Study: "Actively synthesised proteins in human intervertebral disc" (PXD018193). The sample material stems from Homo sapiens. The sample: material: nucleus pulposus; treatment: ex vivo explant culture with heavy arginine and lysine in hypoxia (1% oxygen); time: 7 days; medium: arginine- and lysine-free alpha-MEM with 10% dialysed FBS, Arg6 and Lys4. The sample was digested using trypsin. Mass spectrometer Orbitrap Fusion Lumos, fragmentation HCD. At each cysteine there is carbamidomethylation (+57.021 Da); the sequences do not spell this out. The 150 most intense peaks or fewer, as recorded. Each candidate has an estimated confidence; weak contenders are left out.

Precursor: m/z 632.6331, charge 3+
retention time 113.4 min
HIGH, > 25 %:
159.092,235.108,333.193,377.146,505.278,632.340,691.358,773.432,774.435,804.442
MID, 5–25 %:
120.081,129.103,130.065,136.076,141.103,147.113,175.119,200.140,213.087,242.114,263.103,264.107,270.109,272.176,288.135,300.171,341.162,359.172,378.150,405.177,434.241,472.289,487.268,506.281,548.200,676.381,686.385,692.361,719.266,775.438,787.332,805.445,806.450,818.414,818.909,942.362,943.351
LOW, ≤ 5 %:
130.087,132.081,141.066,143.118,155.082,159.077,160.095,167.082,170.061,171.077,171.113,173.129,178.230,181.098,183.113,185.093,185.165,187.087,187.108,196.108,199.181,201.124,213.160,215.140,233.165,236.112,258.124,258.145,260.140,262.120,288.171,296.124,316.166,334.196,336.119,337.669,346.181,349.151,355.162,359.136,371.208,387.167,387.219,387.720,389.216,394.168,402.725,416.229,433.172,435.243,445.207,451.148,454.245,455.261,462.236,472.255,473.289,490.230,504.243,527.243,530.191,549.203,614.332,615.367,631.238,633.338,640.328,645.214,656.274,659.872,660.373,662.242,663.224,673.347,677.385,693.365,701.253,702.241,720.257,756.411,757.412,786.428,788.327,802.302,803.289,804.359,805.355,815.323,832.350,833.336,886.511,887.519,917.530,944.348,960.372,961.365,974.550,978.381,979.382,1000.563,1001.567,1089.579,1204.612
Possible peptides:
#1 ASTPN[Deamidated]GYDN[Deamidated]GIIWATWK (0.90)
Mods: deamidation on N5 and deamidation on N9
Elemental formula: C87H122N20O28
Calculated mass: 1894.8737 Da
Mass error: +2.0 ppm
Intensity explained: 39%
Cleavages seen: 11 of 16
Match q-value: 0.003
Protein: Fibrinogen gamma chain (FGG, P02679)
Organism: Homo sapiens
Neutral mass: 1894.877 Da
Residues the ladder does not order: A1-S2, T3-Y7
Assigned peaks: 147.113 is y1 | 333.193 is y2 | 434.241 is y3 | 505.278 is y4 | 691.358 is y5 | 346.181 is y5^2+ | 804.442 is y6 | 402.725 is y6^2+ | 917.530 is y7 | 974.550 is y8 | 1089.579 is y9 | 1204.612 is y10 | 159.077 is b2 | 129.103 is y1-H2O | 130.087 is y1-NH3 | 316.166 is y2-NH3 | 416.229 is y3-H2O | 487.268 is y4-H2O | 673.347 is y5-H2O | 337.669 is y5-NH3^2+ | 786.428 is y6-H2O | 141.066 is b2-H2O | 242.114 is b3-H2O | 270.109 is int(PN[Deamidated]G) | 336.119 is int(N[Deamidated]GY) | 341.162 is int(WAT-H2O) | 359.172 is int(WAT) | 371.208 is int(IWA) | 433.172 is int(PN[Deamidated]GY) | 451.148 is int(N[Deamidated]GYD) | 472.255 is int(IWAT) | 548.200 is int(PN[Deamidated]GYD) | 663.224 is int(PN[Deamidated]GYDN[Deamidated]) | 136.076 is Imm-Y | 159.092 is Imm-W | 160.095 is Imm-W isotope | 334.196 is y2 isotope | 435.243 is y3 isotope | 506.281 is y4 isotope | 549.203 is int(PN[Deamidated]GYD) isotope | 692.361 is y5 isotope | 693.365 is y5 2nd isotope | 805.445 is y6 isotope | 806.450 is y6 2nd isotope